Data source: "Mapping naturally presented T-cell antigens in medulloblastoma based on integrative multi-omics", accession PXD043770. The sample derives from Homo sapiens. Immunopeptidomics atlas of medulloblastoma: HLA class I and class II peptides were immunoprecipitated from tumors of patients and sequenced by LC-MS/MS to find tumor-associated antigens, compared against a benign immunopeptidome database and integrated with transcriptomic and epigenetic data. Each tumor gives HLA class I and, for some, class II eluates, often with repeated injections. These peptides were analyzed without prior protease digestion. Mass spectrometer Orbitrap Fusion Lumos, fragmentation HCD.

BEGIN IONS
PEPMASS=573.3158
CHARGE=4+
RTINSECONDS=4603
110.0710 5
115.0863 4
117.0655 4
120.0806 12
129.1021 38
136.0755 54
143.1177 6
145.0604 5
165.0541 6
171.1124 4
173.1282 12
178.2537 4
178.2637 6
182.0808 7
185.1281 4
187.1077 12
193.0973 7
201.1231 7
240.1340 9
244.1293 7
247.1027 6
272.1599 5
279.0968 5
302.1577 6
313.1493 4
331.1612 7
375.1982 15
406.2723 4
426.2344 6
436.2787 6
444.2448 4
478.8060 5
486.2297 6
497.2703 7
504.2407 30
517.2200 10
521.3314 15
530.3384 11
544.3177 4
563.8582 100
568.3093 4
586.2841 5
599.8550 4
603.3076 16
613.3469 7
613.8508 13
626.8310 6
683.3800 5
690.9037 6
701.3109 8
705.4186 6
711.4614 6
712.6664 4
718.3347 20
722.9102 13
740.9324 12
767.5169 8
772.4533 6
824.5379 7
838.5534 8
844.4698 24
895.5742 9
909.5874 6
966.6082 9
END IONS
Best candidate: SGVSLAALKKALAAAGYDVEKNN, 0.90
Calculated mass: 2289.2329 Da | Mass error: +0.5 ppm
Peak identities: 247.1027 is y2, 375.1982 is y3, 504.2407 is y4, 603.3076 is y5, 302.1577 is y5++, 718.3347 is y6, 145.0604 is b2, 244.1293 is b3, 331.1612 is b4, 444.2448 is b5, 705.4186 is b16++, 844.4698 is b18++, 486.2297 is y4-H2O, 586.2841 is y5-NH3, 701.3109 is y6-NH3, 313.1493 is b4-H2O, 426.2344 is b5-H2O, 497.2703 is b6-H2O, 568.3093 is b7-H2O, 117.0655 is a2, 272.1599 is int. SLA, 136.0755 is imm Y